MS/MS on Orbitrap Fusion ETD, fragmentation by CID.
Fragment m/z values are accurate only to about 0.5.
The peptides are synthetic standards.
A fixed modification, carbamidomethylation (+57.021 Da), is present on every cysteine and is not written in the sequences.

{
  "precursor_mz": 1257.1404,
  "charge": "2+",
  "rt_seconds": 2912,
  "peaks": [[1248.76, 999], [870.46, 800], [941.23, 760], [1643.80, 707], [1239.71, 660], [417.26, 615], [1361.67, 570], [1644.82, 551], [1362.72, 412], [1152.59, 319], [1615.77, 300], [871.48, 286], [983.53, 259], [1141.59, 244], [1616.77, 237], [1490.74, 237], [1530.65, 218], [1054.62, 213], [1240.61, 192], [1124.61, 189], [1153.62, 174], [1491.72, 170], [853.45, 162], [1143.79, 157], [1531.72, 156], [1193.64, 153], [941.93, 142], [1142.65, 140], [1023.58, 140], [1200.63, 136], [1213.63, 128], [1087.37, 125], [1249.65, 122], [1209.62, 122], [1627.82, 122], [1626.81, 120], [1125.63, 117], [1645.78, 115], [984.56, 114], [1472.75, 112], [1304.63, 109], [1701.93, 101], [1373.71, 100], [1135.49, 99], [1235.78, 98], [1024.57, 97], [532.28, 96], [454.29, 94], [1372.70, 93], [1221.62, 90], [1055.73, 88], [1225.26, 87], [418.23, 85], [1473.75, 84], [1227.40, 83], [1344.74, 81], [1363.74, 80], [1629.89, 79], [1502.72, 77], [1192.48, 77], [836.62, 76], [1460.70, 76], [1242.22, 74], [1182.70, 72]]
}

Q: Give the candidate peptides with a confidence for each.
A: {"NLLYEYAREGYSALPQLDIER": "very high, 99%"}

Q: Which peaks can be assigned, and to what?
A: y3 at 417.26; y4 at 532.28; y7 at 870.46; y8 at 983.53; y9 at 1054.62; y10 at 1141.59; y11 at 1304.63; y12 at 1361.67; y13 at 1490.74; y16++ at 941.23; y19++ at 1143.79; b8 at 1023.58; b9 at 1152.59; b10 at 1209.62; b11 at 1372.70; b13 at 1530.65; b14 at 1643.80; y7-NH3 at 853.45; y13-H2O at 1472.75; y14-NH3 at 1629.89; b9-NH3 at 1135.49; b10-NH3 at 1192.48; b14-NH3 at 1626.81; a13 at 1502.72; a14 at 1615.77; a9 or y10-NH3 at 1124.61; y12-NH3 or a11 at 1344.74; y3 isotope at 418.23; y7 isotope at 871.48; y8 isotope at 984.56; b8 isotope at 1024.57; y9 isotope at 1055.73; y10 isotope at 1142.65; b9 isotope at 1153.62; y12 isotope at 1362.72; b11 isotope at 1373.71; y13 isotope at 1491.72; b13 isotope at 1531.72; b14-NH3 isotope at 1627.82; b14 isotope at 1644.82

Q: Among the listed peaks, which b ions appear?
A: b8, b9, b10, b11, b13 and b14.

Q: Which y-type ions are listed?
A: y3, y4, y7, y8, y9, y10, y11, y12, y13, y16 and y19.